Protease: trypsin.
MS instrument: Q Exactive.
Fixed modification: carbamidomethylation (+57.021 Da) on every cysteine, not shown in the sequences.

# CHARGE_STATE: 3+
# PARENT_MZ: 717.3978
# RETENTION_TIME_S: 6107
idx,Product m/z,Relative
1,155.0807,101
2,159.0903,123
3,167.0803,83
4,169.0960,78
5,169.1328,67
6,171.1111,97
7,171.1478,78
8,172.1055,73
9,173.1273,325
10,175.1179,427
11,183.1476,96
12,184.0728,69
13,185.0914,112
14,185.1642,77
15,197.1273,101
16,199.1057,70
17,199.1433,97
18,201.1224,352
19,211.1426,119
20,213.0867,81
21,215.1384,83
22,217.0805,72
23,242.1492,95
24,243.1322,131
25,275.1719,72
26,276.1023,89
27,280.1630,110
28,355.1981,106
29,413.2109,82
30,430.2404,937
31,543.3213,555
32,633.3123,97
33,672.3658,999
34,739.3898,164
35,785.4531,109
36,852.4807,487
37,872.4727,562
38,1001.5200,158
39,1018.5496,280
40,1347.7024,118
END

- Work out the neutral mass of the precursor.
  Subtract 1.00728 from the m/z and multiply the result by 3: 2149.172 Da.

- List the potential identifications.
  LPSGLPSSLPSLESIELPTGR
Est. probability: 0.99

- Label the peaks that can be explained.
  672.37 = y6; 430.24 = y4; 872.47 = y8; 543.32 = y5; 852.48 = b9; 175.12 = y1; 201.12 = int. SL; 173.13 = int. SL-CO; 1018.55 = b11-H2O; 739.39 = b8; 1001.52 = y9; 243.13 = int. LE; 211.14 = b2; 1347.70 = b14-H2O; 185.09 = int. PS; 280.16 = b3-H2O; 785.45 = y7; 355.20 = b4; 171.11 = int. GL; 183.15 = a2; 215.14 = int. LE-CO; 167.08 = int. PS-H2O; 413.21 = y4-NH3; 217.08 = int. ES; 199.11 = int. PT